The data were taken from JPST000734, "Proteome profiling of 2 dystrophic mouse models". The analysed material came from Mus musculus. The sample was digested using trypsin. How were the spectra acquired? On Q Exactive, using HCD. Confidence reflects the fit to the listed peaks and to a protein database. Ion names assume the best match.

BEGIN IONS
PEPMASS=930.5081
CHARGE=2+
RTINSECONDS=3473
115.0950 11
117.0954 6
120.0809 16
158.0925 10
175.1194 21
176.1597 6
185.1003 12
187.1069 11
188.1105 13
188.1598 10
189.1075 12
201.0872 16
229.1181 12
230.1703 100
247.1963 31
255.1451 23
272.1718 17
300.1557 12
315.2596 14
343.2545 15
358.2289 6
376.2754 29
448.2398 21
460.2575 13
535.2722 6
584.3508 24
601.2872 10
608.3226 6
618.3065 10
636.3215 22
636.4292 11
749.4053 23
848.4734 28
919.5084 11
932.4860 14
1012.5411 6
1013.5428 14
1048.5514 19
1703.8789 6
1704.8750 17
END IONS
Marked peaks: y_1-NH3 at 158.0925, y_1 at 175.1194, intact tag at 230.1703, y_2-NH3 at 255.1451, y_2 at 272.1718, internal VAE at 300.1557, b_1 at 448.2398, b_2 at 535.2722, y_5 at 584.3508, a_3 at 608.3226, b_3-H2O at 618.3065, b_3 at 636.3215, b_4 at 749.4053, b_5 at 848.4734, b_6 at 919.5084, y_9 at 1012.5411, b_7 at 1048.5514
Leading candidate: [+229.1629]-W[+31.9898]STLVAEVEALQPR (highly likely)
Mods: a TMT 6/10/11-plex tag on the N-terminus and dioxidation on W1
Molecular formula: C80[13C]4H135N20[15N]O26
Theoretical neutral mass: 1858.9992 Da
Precursor error: +1.3 ppm
Share of listed intensity explained: 54%
Bond coverage: 10 of 13
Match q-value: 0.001
Taxon: Mus musculus
Neutral mass: 1859.002 Da